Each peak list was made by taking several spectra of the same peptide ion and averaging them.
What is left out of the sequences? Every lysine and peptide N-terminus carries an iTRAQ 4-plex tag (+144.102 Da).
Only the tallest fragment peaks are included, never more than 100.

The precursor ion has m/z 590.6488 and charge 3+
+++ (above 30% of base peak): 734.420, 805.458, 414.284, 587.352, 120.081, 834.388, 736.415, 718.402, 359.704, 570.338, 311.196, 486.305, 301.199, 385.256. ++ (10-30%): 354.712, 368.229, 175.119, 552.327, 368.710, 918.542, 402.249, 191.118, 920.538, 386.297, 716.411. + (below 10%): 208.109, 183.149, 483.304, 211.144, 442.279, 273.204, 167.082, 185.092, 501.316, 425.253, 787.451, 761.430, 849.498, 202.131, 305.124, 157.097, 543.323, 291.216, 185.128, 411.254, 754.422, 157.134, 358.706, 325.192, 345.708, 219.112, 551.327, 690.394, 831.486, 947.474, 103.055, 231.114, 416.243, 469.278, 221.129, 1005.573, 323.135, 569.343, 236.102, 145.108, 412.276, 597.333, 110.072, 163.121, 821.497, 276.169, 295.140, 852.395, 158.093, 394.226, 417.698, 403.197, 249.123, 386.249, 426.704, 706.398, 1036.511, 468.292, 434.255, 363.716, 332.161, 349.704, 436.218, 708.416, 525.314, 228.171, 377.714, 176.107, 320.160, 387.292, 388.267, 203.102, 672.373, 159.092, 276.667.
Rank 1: GVLSS(ph)PSLAFTTPIR
Est. probability: 98%
Modifications: phosphorylation on S5
Bonds covered: 12 of 14
Organism: Mus musculus
Order taken from the database: S5-P6, P13-I14
Peak assignments: imm F 120.081, cleaved tag 145.108, internal-PS-CO 157.097, internal-LA-CO 157.134, y1-NH3 158.093, internal-PS-H2O 167.082, y1 175.119, internal-PI-CO 183.149, internal-PS 185.092, internal-LA 185.128, internal-AF-CO 191.118, b1 202.131, internal-TT 203.102, internal-PI 211.144, internal-AF 219.112, internal-FT-CO 221.129, internal-FT-H2O 231.114, internal-FT 249.123, a2 273.204, b2 301.199, internal-AFT 320.160, y6-H2O²⁺ 358.706, y3-NH3 368.229, y3 385.256, y7-H2O²⁺ 394.226, b3 414.284, y4-H2O 468.292, y4-NH3 469.278, b4-H2O 483.304, y4 486.305, b4 501.316, y5-H2O 569.343, b5-H3PO4 570.338, y5 587.352, y6-H2O 716.411, y6 734.420, b7-H3PO4 754.422, y7-H2O 787.451, y7 805.458, b7-H2O 834.388, b7 852.395, y8 918.542, b8-H2O 947.474, y9 1005.573

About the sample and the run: The material is from Mus musculus. Fragmentation | HCD.